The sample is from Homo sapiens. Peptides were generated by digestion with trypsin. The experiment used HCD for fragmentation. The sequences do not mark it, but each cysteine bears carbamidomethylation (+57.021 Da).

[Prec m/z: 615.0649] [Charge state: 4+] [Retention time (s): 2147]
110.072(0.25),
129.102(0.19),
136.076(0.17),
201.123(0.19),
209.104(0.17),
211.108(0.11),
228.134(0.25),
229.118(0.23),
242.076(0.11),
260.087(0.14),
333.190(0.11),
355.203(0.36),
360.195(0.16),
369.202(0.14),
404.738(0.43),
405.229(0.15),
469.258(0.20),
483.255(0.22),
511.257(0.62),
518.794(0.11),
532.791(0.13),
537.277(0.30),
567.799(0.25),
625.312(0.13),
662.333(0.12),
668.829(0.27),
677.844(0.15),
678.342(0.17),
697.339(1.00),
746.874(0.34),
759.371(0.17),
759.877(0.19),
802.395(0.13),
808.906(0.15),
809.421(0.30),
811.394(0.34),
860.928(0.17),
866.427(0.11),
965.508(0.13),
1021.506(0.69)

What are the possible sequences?
HAGKETIVEVGSDLPDSGKGFASR
Estimated probability: 99%

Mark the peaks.
110.072 imm. H, 201.123 int(VE-CO), 209.104 b2, 211.108 int(VE-H2O), 229.118 int(VE), 242.076 int(GSD-H2O), 260.087 int(GSD), 333.190 y3, 360.195 b7-H2O++, 369.202 b7++, 483.255 b9++, 511.257 y10++, 532.791 b10++, 537.277 y5, 567.799 y11++, 625.312 y12++, 662.333 b13++, 668.829 y13++, 697.339 y14++, 746.874 y15++, 802.395 y16-H2O++, 809.421 y8, 811.394 y16++, 860.928 y17++, 965.508 b9, 1021.506 y10

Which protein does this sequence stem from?
Histone-lysine N-methyltransferase SETD2 (SETD2, Q9BYW2), residues 923 to 946.

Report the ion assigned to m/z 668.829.
That peak, m/z 668.829, is y13++: the last 13 residues (SDLPDSGKGFASR), charge 2+.